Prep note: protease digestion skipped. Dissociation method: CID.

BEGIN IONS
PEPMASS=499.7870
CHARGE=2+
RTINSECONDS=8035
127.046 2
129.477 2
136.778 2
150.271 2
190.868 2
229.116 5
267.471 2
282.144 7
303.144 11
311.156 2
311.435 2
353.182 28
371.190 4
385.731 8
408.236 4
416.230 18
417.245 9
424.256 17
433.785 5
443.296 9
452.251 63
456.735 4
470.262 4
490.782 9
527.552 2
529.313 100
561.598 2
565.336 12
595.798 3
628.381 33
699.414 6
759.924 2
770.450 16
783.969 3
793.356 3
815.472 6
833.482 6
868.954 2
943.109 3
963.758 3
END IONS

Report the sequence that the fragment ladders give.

Neutral precursor mass: 997.559 Da, from m/z 499.7870 at charge 2+.

Starting from water plus a proton (19.018), the y series reads from the C-terminus:
y2 303.144: +284.126 = possibly F + H (order not shown)
y3 416.230: +113.086 = L/I
y4 529.313: +113.083 = L/I
y5 628.381: +99.068 = V
y6 699.414: +71.033 = A
y7 770.450: +71.036 = A
Gap between the last y ion and the whole peptide (MH+): 228.12 = possibly D + L/I, or E + V (order not shown)

b ions read from the N-terminal end; the starting point is a proton (1.007):
b2 229.116: +228.109 = possibly D + L/I, or E + V, or M + P (order not shown)
b4 371.190: +142.074 = a mass that would fit A + A
b5 470.262: +99.072 = V
b(n) 833.482: +363.220 = a gap of unknown composition
MH+ - H2O - last b ion: 147.07 = F

Across the two ladders, b 833.482 to the complement of y 303.144: 137.05 = H

Together the steps give (228.109 Da)AAVLLHF, with each open stretch written as its mass. Read L as L or I.

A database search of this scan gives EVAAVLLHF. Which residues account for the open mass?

The gap of 228.109 is EV, calculated 228.111.
Whole peptide: calculated 997.560 Da, measured 997.559.

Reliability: high
Peak labels:
303.144 → y2
416.230 → y3
529.313 → y4
628.381 → y5
699.414 → y6
770.450 → y7
385.731 → y7(2+)
229.116 → b2
371.190 → b4
470.262 → b5
833.482 → b8
417.245 → b8(2+)
282.144 → b3-H2O
353.182 → b4-H2O
452.251 → b5-H2O
565.336 → b6-H2O
815.472 → b8-H2O
408.236 → b8-H2O(2+)
490.782 → precursor-H2O(2+)